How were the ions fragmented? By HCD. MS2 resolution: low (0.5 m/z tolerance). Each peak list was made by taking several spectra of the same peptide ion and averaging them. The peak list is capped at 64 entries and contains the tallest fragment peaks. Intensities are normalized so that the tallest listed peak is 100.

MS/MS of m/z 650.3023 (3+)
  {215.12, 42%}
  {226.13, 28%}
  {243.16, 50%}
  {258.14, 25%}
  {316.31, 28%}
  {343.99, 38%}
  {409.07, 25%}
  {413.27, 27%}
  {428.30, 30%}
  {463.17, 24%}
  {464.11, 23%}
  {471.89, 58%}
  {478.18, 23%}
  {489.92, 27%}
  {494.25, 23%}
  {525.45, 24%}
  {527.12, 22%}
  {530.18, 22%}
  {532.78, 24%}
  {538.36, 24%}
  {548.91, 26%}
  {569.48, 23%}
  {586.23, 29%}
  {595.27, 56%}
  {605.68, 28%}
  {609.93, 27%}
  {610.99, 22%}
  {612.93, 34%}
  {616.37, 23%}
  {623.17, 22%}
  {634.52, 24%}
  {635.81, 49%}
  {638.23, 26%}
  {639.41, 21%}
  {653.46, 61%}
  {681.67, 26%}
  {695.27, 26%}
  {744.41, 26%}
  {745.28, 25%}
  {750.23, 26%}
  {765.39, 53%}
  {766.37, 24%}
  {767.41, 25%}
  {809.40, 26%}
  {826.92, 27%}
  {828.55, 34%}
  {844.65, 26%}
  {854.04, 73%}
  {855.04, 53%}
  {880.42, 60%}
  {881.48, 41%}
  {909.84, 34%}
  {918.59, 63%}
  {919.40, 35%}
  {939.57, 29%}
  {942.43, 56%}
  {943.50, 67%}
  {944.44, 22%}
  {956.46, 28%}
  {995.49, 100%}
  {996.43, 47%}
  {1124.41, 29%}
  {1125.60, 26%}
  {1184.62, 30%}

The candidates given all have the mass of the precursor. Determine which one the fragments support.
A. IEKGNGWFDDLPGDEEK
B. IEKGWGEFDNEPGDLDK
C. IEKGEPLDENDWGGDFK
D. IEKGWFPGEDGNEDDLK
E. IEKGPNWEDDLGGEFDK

E fits best.

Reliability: 99%
Interpreted peaks: 215.12 (a2), 243.16 (b2), 413.27 (b7^2), 428.30 (b4), 525.45 (b5), 538.36 (y4), 595.27 (y5), 612.93 (y16^3), 765.39 (y7), 766.37 (y7 isotope), 844.65 (b15^2), 854.04 (y15^2), 880.42 (y8), 881.48 (y8 isotope), 918.59 (y16^2), 995.49 (y9), 996.43 (y9 isotope), 1124.41 (y10), 1125.60 (y10 isotope), 1184.62 (b10)